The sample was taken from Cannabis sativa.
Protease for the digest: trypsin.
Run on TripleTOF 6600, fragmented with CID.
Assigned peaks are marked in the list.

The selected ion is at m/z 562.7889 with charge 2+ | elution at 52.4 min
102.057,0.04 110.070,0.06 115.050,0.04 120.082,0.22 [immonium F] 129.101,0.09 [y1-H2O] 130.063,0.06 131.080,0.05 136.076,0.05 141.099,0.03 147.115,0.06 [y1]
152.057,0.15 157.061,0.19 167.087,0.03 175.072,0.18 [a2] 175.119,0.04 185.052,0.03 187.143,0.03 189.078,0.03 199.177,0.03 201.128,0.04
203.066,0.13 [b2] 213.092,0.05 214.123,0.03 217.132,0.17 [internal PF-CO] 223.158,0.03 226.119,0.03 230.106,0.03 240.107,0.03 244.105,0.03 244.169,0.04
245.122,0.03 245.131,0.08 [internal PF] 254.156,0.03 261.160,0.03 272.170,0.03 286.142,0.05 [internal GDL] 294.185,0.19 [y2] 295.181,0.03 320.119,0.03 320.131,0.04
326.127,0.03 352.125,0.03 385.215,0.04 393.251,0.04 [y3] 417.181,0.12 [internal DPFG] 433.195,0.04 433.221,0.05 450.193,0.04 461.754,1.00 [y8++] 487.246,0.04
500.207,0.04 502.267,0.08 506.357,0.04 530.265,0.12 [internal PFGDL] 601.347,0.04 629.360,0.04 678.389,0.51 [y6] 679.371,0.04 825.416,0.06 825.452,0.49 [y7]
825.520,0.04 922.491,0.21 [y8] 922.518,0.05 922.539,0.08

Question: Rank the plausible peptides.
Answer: SDPFGDLVFK (confidence 99%)